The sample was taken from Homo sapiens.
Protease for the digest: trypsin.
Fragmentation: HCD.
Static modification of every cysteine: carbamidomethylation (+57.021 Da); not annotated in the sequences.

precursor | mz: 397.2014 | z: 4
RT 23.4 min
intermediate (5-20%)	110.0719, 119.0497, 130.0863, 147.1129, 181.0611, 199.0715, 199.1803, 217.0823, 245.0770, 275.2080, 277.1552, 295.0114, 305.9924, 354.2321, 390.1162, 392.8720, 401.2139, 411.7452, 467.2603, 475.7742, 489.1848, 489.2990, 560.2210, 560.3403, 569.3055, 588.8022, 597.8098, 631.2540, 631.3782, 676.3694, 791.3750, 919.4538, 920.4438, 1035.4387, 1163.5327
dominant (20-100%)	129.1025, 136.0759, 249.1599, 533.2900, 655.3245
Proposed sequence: YIDEN(deam)QDRYIKK
Match probability: 0.95
Mods: deamidation on N5 | Elemental formula: C70H108N18O24 | Theoretical neutral mass: 1584.7784 Da | Bonds covered: 9 of 11 | From protein: Cytosolic non-specific dipeptidase (CNDP2, Q96KP4) | Species: Homo sapiens | Neutral mass: 1584.776 Da
Peak annotations: [(129.1025, "y(1)-H2O"), (130.0863, "y(1)-NH3"), (136.0759, "Imm-Y"), (147.1129, "y(1)"), (217.0823, "DE-CO internal"), (245.0770, "DE internal"), (249.1599, "a(2)"), (275.2080, "y(2)"), (277.1552, "b(2)"), (354.2321, "y(5)++"), (411.7452, "y(6)++"), (467.2603, "y(7)-NH3++"), (475.7742, "y(7)++"), (533.2900, "y(8)++"), (588.8022, "y(9)-H2O++"), (597.8098, "y(9)++"), (655.3245, "y(10)++"), (1035.4387, "b(8)")]